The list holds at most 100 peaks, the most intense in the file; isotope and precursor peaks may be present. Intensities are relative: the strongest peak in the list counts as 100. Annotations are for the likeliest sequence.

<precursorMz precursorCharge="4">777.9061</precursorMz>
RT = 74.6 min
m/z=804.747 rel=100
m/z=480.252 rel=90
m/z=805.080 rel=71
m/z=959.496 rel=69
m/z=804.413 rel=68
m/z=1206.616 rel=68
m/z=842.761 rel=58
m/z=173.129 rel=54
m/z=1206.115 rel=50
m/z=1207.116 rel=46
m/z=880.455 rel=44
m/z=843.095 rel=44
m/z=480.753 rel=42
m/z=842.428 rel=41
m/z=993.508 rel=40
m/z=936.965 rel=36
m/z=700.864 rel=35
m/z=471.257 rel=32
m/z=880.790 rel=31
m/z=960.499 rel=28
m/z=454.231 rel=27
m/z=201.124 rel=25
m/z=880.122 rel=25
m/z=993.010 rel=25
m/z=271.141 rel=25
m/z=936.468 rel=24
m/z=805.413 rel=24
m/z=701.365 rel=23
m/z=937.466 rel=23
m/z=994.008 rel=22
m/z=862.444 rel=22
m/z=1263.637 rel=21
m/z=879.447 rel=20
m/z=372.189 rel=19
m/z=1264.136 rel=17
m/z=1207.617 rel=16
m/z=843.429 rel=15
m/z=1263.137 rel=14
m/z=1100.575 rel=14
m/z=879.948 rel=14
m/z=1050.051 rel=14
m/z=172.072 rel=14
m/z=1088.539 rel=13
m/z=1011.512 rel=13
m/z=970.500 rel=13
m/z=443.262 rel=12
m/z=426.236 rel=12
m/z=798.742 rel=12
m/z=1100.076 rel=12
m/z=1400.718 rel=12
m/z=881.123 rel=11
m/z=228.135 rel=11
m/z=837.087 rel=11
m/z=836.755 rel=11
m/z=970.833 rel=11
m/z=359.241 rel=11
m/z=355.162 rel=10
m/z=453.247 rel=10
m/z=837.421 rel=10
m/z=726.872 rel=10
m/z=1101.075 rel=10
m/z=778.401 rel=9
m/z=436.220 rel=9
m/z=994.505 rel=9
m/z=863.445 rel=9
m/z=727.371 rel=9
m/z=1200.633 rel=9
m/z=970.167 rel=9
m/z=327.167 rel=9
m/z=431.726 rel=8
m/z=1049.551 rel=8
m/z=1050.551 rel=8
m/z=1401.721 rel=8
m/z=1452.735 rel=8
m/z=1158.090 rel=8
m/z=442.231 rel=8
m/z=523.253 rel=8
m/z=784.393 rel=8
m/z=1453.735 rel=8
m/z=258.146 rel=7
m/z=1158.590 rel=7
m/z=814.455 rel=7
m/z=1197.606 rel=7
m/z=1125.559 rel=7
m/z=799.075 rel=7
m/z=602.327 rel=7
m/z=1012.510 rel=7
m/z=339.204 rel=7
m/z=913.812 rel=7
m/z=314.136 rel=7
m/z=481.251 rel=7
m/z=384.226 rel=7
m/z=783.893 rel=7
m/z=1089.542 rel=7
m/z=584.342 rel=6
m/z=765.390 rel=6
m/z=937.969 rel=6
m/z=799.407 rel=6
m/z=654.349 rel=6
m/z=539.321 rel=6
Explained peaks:
m/z 359.24: y3
m/z 602.33: y6
m/z 765.39: y7
m/z 862.44: y8
m/z 431.73: y8^2
m/z 959.50: y9
m/z 480.25: y9^2
m/z 1088.54: y10
m/z 1400.72: y13
m/z 700.86: y13^2
m/z 879.45: y17^2
m/z 936.47: y18^2
m/z 993.01: y19^2
m/z 1049.55: y20^2
m/z 1100.08: y21^2
m/z 1206.12: y23^2
m/z 804.41: y23^3
m/z 1263.14: y24^2
m/z 842.43: y24^3
m/z 880.12: y25^3
m/z 970.17: y28^3
m/z 201.12: b2
m/z 258.15: b3
m/z 372.19: b4
m/z 471.26: b5
m/z 584.34: b6
m/z 1011.51: b10
m/z 1197.61: y23-NH3^2
m/z 355.16: b4-NH3
m/z 453.25: b5-H2O
m/z 454.23: b5-NH3
m/z 993.51: b10-H2O
m/z 173.13: a2
m/z 443.26: a5
m/z 172.07: internal GN
m/z 228.14: internal IN
m/z 271.14: internal GNV
m/z 314.14: internal PDT
m/z 384.23: internal LGNV
m/z 442.23: internal PSKE
m/z 654.35: internal PDTIIN
m/z 480.75: y9^2 M+1
m/z 481.25: y9^2 M+2
m/z 701.37: y13^2 M+1
m/z 804.75: y23^3 M+1
m/z 805.08: y23^3 M+2
m/z 805.41: y23^3 M+3
m/z 842.76: y24^3 M+1
m/z 843.10: y24^3 M+2
m/z 843.43: y24^3 M+3
m/z 863.45: y8 M+1
m/z 879.95: y17^2 M+1
m/z 880.46: y25^3 M+1
m/z 880.79: y25^3 M+2
m/z 881.12: y25^3 M+3
m/z 936.97: y18^2 M+1
m/z 937.47: y18^2 M+2
m/z 937.97: y18^2 M+3
m/z 960.50: y9 M+1
m/z 970.50: y28^3 M+1
m/z 970.83: y28^3 M+2
m/z 994.51: b10-H2O M+1
m/z 1012.51: b10 M+1
m/z 1050.05: y20^2 M+1
m/z 1050.55: y20^2 M+2
m/z 1089.54: y10 M+1
m/z 1100.58: y21^2 M+1
m/z 1101.08: y21^2 M+2
m/z 1206.62: y23^2 M+1
m/z 1207.12: y23^2 M+2
m/z 1207.62: y23^2 M+3
m/z 1263.64: y24^2 M+1
m/z 1264.14: y24^2 M+2
m/z 1401.72: y13 M+1
Possible sequences:
  SLGNVINPDTIINGGKDPSKEPPYGADALR, 99%
Elemental formula: C135H218N38O46; Theoretical neutral mass: 3107.5887 Da; Precursor error: +2.1 ppm; Intensity explained: 88%; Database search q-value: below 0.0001; Residues whose order the peaks leave open: S1-L2, P8-D9, G14-D17, P18-K20, G25-D27, A28-R30

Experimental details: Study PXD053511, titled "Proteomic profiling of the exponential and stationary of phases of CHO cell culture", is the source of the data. The sample was obtained from Cricetulus griseus. Sample details: strain: CHO-K1GS (non-antibody producing); material: cell pellet; medium: CD FortiCHO with 4 mM L-glutamine; treatment: cycloheximide before harvest; dose: 100 µg/ml for 5 min; time: 96 h (exponential phase). The protein sample was treated with trypsin for digestion. Data were collected with HCD fragmentation on Orbitrap Eclipse.